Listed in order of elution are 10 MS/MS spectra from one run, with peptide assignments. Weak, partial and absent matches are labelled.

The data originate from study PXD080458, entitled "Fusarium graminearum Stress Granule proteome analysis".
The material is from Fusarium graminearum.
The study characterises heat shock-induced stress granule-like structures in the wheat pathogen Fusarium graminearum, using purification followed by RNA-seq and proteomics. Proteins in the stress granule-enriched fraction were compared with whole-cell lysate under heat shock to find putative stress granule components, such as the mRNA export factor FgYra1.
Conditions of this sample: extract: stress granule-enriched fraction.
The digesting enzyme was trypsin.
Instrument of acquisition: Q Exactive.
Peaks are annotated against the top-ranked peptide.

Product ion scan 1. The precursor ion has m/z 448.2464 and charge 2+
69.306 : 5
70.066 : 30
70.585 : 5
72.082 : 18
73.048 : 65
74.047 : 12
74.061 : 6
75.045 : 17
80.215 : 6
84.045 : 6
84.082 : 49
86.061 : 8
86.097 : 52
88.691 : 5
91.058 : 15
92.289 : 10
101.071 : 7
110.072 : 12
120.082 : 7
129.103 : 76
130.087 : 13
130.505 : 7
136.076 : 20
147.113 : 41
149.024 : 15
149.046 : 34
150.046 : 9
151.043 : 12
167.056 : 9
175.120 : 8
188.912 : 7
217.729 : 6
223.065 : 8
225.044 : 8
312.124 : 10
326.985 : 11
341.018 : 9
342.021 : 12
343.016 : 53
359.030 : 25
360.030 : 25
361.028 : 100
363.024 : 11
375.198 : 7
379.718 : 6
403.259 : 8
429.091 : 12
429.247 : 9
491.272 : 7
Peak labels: -
Sequence: unidentified
Neutral mass: 894.478 Da

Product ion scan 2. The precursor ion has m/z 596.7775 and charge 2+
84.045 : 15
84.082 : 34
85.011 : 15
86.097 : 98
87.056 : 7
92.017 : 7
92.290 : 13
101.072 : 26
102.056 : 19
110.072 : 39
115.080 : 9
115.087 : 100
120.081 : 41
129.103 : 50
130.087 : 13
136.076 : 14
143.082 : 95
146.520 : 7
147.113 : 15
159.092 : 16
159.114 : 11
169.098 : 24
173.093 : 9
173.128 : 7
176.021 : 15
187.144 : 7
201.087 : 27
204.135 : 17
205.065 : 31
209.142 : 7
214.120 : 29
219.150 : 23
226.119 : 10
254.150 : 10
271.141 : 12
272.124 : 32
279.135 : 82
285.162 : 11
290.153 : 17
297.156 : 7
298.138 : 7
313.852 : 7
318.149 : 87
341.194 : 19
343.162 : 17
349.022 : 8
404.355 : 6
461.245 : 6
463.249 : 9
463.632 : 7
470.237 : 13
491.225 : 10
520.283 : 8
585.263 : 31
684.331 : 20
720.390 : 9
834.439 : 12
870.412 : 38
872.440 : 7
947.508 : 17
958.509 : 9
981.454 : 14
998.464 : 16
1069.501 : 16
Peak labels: -
Sequence: no confident match
Neutral mass: 1191.540 Da

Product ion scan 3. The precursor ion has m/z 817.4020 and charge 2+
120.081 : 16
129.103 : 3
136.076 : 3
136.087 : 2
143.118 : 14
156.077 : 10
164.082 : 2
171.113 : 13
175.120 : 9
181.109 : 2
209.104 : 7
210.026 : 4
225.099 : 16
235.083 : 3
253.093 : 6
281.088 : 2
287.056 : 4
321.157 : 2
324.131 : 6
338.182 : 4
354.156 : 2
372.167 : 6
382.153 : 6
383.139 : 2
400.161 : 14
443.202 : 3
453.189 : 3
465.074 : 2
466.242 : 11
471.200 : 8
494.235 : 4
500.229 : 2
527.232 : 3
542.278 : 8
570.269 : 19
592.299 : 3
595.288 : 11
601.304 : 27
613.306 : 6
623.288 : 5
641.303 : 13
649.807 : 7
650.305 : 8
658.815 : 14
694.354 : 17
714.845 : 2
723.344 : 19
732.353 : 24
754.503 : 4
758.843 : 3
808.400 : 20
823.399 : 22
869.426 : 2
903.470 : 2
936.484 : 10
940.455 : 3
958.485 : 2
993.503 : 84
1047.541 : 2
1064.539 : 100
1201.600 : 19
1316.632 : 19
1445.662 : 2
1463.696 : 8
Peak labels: -
Sequence: unknown
Neutral mass: 1632.789 Da

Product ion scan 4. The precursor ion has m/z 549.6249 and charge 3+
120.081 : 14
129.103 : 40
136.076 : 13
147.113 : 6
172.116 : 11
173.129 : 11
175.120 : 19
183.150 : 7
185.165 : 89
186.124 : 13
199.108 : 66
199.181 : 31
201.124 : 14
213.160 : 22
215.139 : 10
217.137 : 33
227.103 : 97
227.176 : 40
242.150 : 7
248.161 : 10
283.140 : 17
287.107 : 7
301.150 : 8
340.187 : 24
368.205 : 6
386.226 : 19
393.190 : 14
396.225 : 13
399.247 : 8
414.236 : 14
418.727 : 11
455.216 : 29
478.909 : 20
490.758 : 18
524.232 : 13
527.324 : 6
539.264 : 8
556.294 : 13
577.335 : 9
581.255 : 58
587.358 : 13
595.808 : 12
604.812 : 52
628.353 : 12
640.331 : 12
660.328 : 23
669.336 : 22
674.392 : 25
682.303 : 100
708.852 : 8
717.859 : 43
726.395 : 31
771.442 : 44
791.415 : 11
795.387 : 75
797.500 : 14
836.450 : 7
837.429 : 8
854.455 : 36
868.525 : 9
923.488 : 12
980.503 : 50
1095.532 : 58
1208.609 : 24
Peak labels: -
Sequence: not identified
Neutral mass: 1645.853 Da

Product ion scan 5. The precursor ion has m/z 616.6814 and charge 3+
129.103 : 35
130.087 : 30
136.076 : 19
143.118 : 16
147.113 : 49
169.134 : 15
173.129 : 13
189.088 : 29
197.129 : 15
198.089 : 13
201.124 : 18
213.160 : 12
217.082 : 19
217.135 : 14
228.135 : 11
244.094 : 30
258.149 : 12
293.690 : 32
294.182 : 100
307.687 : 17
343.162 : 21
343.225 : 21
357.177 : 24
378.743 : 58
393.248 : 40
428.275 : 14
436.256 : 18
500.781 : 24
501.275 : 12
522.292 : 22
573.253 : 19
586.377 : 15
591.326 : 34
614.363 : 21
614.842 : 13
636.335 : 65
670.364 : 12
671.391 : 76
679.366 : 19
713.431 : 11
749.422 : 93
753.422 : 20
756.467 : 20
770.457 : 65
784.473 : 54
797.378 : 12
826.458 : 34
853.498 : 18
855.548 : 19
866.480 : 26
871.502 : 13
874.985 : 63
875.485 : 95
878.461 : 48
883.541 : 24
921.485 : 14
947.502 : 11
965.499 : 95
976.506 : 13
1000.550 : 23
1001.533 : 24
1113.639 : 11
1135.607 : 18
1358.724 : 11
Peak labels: 614.363 y5+, 307.687 y5++, 671.391 y6+ +G, 784.473 y7+ +L, 874.985 y15++, 213.160 b2+ +VI, 614.842 y11-NH3++, 866.480 y15-NH3++, 875.485 y15++ 13C
Sequence: VIDKFSLFNLGPQLTR (likely, 65%) / none of these (unlikely, 35%)
Neutral mass: 1847.022 Da

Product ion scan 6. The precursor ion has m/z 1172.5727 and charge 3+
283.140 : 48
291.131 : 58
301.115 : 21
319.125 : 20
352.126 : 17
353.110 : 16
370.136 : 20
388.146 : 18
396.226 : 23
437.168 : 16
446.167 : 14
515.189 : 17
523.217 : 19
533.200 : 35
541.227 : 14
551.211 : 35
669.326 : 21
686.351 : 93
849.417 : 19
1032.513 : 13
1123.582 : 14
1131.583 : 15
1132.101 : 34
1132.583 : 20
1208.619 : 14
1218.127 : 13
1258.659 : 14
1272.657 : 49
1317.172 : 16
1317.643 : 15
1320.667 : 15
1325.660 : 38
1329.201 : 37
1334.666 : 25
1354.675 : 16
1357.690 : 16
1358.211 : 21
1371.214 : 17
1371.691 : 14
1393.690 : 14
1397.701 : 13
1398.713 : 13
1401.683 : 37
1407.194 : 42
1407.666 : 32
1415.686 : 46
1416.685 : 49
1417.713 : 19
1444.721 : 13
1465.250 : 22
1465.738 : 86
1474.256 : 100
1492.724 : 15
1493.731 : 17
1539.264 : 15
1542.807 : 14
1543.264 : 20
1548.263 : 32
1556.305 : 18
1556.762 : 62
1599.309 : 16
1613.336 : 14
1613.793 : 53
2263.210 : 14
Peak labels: -
Sequence: none found
Neutral mass: 3514.696 Da

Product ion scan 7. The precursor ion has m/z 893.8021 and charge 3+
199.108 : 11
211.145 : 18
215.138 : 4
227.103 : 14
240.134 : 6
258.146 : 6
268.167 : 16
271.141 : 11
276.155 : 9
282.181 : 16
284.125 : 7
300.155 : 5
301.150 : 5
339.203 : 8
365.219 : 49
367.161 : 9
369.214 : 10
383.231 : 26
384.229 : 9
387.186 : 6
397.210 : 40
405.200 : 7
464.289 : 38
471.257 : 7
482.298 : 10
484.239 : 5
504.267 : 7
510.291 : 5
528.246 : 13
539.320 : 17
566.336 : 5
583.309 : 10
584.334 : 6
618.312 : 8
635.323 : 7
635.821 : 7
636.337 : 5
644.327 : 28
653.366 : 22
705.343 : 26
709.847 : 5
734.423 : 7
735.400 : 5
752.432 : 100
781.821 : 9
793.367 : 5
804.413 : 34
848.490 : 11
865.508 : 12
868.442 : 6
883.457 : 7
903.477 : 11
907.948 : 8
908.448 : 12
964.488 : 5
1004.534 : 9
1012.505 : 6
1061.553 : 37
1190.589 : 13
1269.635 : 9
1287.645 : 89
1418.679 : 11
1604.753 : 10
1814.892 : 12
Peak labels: -
Sequence: no reliable match
Neutral mass: 2678.384 Da

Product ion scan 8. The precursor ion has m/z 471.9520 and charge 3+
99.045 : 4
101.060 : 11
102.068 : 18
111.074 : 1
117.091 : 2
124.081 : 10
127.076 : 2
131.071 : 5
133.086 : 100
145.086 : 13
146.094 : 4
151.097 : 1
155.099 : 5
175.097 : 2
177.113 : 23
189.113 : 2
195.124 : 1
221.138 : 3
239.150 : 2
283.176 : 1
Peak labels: -
Sequence: unassigned
Neutral mass: 1412.834 Da

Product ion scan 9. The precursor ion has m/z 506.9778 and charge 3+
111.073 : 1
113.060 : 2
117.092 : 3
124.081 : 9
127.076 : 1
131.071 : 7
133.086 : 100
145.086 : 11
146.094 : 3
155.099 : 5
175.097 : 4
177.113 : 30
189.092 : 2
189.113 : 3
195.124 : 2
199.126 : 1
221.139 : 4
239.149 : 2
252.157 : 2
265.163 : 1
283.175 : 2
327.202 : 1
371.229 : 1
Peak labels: -
Sequence: no confident match
Neutral mass: 1517.912 Da

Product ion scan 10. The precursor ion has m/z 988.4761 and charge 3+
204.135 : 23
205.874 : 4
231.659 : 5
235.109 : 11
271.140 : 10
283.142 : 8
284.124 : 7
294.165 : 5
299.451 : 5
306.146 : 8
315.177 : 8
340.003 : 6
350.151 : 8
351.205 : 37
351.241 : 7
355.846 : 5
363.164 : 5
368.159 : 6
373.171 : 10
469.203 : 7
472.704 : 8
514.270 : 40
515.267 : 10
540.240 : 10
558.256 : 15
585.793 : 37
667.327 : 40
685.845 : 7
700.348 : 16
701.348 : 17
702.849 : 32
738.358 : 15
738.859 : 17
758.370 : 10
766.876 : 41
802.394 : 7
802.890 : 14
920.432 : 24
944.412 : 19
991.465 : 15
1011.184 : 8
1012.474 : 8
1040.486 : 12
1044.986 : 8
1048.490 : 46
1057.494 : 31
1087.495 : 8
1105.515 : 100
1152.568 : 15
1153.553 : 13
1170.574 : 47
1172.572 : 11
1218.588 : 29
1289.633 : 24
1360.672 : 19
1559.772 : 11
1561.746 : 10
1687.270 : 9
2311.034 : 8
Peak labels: -
Sequence: unknown
Neutral mass: 2962.406 Da